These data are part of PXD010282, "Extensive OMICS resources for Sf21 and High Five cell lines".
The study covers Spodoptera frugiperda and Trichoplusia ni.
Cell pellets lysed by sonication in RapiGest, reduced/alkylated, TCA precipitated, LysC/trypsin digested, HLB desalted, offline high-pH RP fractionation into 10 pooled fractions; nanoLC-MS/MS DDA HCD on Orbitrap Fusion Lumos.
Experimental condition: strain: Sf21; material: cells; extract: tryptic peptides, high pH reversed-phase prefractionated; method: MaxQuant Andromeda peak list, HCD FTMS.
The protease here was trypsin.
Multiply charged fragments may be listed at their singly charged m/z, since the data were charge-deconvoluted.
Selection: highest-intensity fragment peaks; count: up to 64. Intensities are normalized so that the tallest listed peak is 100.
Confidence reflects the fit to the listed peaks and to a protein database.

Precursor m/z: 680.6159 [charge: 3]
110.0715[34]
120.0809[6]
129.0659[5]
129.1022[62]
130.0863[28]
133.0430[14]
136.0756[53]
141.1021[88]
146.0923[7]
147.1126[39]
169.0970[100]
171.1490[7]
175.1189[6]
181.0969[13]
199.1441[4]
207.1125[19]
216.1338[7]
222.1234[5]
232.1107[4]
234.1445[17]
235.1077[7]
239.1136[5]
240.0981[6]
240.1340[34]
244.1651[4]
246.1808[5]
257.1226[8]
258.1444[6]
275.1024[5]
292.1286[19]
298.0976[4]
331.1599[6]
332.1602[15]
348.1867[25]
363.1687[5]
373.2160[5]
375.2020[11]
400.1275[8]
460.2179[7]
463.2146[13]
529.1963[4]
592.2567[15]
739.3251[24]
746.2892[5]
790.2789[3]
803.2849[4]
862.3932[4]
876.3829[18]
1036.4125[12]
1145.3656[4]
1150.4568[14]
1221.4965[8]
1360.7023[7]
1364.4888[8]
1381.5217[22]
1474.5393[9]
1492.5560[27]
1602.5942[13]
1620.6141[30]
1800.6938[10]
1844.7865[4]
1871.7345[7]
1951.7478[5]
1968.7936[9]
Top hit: APAYQQC(cam)ANC(cam)HFEDNSK
Certainty: firm, 99%
Theoretical neutral mass: 2038.8262 Da; Bonds covered: 14 of 16; Neutral mass: 2038.826 Da
Fragment matches:
m/z 110.0715: imm. H
m/z 120.0809: imm. F
m/z 129.1022: y1-18
m/z 130.0863: y1-17
m/z 133.0430: imm. C(cam)
m/z 136.0756: imm. Y
m/z 141.1021: a2
m/z 147.1126: y1
m/z 169.0970: b2
m/z 207.1125: AY-28 internal
m/z 216.1338: y2-18
m/z 222.1234: b3-18
m/z 232.1107: y4(2+)
m/z 234.1445: y2
m/z 235.1077: AY internal
m/z 240.1340: b3
m/z 257.1226: QQ internal
m/z 292.1286: YQ internal
m/z 298.0976: C(cam)H internal
m/z 331.1599: y3-17
m/z 332.1602: PAY internal
m/z 348.1867: y3
m/z 363.1687: AYQ internal
m/z 460.2179: PAYQ internal
m/z 463.2146: y4
m/z 592.2567: y5
m/z 739.3251: y6
m/z 746.2892: y12-18(2+)
m/z 876.3829: y7
m/z 1036.4125: y8
m/z 1150.4568: y9
m/z 1221.4965: y10
m/z 1364.4888: y11-17
m/z 1381.5217: y11
m/z 1492.5560: y12-17
m/z 1620.6141: y13-17
m/z 1800.6938: y14
m/z 1871.7345: y15
m/z 1968.7936: y16